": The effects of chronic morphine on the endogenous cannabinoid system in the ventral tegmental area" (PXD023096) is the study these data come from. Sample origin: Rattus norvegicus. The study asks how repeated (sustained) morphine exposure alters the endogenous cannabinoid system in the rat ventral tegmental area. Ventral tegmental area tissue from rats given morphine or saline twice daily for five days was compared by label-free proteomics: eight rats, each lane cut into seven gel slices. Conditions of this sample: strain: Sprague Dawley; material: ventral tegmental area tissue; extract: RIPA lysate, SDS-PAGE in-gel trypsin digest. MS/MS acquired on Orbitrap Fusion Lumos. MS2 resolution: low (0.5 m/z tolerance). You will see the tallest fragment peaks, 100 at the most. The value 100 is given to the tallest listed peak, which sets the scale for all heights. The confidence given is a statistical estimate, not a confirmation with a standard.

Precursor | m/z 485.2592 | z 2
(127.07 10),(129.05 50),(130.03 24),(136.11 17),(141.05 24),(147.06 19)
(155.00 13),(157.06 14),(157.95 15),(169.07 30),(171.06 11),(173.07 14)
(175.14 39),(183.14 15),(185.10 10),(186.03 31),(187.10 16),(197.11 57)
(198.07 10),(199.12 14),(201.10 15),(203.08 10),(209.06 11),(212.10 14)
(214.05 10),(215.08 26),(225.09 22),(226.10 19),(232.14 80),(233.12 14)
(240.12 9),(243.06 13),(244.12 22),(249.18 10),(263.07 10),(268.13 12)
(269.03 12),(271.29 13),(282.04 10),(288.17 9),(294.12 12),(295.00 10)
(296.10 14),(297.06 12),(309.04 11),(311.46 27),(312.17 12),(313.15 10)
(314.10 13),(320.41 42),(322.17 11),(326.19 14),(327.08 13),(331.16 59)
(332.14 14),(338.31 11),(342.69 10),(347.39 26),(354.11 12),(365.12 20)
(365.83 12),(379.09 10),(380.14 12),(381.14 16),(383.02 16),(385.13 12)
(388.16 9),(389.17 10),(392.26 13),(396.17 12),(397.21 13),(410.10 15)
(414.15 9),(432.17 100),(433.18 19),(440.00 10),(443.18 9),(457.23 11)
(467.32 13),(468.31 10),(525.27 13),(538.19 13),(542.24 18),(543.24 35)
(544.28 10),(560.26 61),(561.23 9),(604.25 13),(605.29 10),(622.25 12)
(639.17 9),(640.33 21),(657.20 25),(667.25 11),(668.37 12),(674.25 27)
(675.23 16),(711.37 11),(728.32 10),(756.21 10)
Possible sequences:
#1 (-nh3)-QLANQTVGR, 99%
Modified residues: ammonia loss on the N-terminus
Share of listed intensity explained: 36%
Neutral mass: 968.504 Da
Residues the ladder does not order: Q1-L2
Peak assignments: y4 (432.17) | y2 (232.14) | y5 (560.26) | y3 (331.16) | a2 (197.11) | y1 (175.14) | y5-NH3 (543.24) | y6 (674.25) | y2-NH3 (215.08) | b2 (225.09) | y4 isotope (433.18) | b4 (410.10) | b3 (296.10) | y1-H2O (157.06) | b5 (538.19) | b6-NH3 (622.25) | a3 (268.13) | y5-NH3 isotope (544.28) | y2-H2O (214.05) | y5 isotope (561.23) | b6 (639.17)